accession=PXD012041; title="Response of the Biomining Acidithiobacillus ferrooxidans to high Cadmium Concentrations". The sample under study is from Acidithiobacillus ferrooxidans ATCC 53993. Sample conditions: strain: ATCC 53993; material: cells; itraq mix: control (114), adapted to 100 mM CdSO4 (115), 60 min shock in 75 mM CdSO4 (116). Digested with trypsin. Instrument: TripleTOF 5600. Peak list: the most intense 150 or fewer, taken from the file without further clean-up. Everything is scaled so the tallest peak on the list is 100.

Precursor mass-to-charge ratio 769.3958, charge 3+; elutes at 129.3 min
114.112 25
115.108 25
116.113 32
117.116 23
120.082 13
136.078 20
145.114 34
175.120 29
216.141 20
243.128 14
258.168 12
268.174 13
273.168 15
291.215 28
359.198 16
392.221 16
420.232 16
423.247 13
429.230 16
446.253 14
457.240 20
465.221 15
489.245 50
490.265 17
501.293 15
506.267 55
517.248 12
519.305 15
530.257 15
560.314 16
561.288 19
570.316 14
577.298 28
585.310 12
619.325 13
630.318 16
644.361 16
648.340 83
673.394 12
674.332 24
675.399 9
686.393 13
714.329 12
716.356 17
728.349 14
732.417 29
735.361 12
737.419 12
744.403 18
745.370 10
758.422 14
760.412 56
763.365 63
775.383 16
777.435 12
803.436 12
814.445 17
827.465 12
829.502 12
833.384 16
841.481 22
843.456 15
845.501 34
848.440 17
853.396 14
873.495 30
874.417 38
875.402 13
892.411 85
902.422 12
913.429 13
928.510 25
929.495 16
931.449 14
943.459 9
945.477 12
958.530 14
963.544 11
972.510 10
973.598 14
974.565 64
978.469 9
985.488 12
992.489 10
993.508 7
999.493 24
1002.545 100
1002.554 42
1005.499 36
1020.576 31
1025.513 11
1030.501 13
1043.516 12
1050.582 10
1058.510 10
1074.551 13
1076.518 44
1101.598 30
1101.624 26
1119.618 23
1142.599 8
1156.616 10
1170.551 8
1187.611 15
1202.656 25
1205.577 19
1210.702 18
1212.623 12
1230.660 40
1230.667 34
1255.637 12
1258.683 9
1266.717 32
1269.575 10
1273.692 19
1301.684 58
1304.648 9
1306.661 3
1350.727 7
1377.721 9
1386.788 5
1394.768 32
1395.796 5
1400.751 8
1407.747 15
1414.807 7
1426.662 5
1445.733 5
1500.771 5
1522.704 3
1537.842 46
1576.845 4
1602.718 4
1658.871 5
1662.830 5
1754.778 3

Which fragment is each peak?
y1 +R 175.120 | y4 +PSF 506.267 | y5 +A 577.298 | y6 +A 648.340 | y7 +D 763.365 | y8 +E 892.411 | y9 +I 1005.499 | y10 +A 1076.518 | y11 +E 1205.577 | y12 +V 1304.648 | b3^2+ +(+144.10)-RLT 258.168 | b6 +MGG 760.412 | b7 +I 873.495 | b8 +E 1002.554 | b9 +V 1101.624 | b10 +E 1230.660 | b11 +A 1301.684 | y4-NH3 489.245 | y6-H2O 630.318 | y7-H2O 745.370 | y8-H2O 874.417 | y8-NH3 875.402 | y10-H2O 1058.510 | y10-NH3^2+ 530.257 | b10-H2O 1212.623 | a7 845.501 | a10 1202.656 | a11 1273.692 | imm(F) 120.082 | reporter 114.112 | reporter 115.108 | reporter 116.113 | reporter 117.116

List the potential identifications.
(+144.10)-RLTMGGIEVEAIEDAAPSFR (high)